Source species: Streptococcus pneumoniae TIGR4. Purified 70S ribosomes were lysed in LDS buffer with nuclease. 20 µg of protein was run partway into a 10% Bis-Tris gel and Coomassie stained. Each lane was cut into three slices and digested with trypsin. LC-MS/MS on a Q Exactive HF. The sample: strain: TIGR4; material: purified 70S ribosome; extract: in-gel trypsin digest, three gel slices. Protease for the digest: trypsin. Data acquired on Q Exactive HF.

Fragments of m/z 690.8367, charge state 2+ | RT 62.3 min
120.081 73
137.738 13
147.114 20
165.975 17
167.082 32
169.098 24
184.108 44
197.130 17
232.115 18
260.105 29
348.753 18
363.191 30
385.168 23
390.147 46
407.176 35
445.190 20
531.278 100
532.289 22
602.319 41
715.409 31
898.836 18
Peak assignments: 147.114 [y1 +K] | 363.191 [y3 +TD] | 531.278 [y5 +PA] | 602.319 [y6 +A] | 715.409 [y7 +L] | 260.105 [b2 +QM] | 407.176 [b3 +F] | 390.147 [b3-NH3] | 232.115 [a2] | 169.098 [int. AP] | 120.081 [F immonium]
Likeliest peptide: QMFMQLAPATDK (very high, 99%)
PTMs: none; Formula: C60H97N15O18S2; Theoretical neutral mass: 1379.6577 Da; Mass error: +0.8 ppm; Protein match: Translation initiation factor IF-3 (infC, P65144); Position in protein: 173-184; Protein's organism: Streptococcus pneumoniae; Order not fixed by the main ion series: Q1-M2, M4-Q5, P8-A9, T10-D11